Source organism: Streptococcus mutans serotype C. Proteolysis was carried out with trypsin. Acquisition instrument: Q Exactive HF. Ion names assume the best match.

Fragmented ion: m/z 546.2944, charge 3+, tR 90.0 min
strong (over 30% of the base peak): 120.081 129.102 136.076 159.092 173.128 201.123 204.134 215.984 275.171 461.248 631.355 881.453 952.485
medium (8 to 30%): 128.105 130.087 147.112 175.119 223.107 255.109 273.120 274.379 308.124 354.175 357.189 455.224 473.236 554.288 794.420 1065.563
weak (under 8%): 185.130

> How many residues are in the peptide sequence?
16 residues long.

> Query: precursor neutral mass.
It comes to 1635.861 Da, via (m/z − 1.00728) × 3.

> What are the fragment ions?
147.112: y1, 204.134: y2, 275.171: y3, 461.248: y4, 631.355: y6, 794.420: y7, 881.453: y8, 952.485: y9, 1065.563: y10, 201.123: b2, 473.236: b5, 129.102: y1-H2O, 130.087: y1-NH3, 354.175: b4-H2O, 455.224: b5-H2O, 554.288: b6-H2O, 173.128: a2, 185.130: internal LA, 255.109: internal GNT-H2O, 273.120: internal GNT, 308.124: internal SYG, 357.189: internal GLW, 136.076: imm Y, 159.092: imm W

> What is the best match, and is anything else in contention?
1. TVGNTVLASYGLWAGK, near certain, 99%

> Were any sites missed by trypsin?
No missed cleavages.